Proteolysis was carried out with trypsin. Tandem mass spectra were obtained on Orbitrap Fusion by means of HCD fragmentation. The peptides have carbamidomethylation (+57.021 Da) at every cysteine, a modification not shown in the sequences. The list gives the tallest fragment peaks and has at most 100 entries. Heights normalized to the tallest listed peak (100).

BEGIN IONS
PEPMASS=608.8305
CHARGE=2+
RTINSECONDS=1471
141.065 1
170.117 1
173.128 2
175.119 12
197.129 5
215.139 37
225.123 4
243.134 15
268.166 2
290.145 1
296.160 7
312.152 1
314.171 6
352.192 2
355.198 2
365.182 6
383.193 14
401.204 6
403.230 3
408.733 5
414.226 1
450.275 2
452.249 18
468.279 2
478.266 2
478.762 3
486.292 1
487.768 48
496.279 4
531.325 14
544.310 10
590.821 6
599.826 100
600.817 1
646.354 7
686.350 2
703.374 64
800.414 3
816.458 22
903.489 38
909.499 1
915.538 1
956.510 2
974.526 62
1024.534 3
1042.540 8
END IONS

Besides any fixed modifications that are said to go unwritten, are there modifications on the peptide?
Yes. The peptide carries the following: deamidation on Q1.

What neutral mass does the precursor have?
By the relation M = (m/z − 1.00728) × 2, M is 1215.646 Da.

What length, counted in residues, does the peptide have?
A total of 11 residues.

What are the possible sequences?
Q[Deamidated]IASIGDKLDR
Conf.: 0.99

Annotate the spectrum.
175.119 → y1
215.139 → a2
225.123 → b2-H2O
243.134 → b2
290.145 → y2
296.160 → b3-H2O
314.171 → b3
352.192 → y6^2+
383.193 → b4-H2O
401.204 → b4
403.230 → y3
408.733 → y7^2+
452.249 → y8^2+
478.762 → y9-H2O^2+
487.768 → y9^2+
496.279 → b5-H2O
531.325 → y4
544.310 → y10^2+
599.826 → prec-H2O^2+
646.354 → y5
686.350 → y6-NH3
703.374 → y6
816.458 → y7
903.489 → y8
909.499 → b9-H2O
956.510 → y9-H2O
974.526 → y9
1024.534 → b10-H2O
1042.540 → b10

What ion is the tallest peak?
The ion prec-H2O^2+ gives the peak at m/z 599.826; it corresponds to the whole peptide after loss of water.

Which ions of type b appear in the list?
b2, b3, b4 and b10.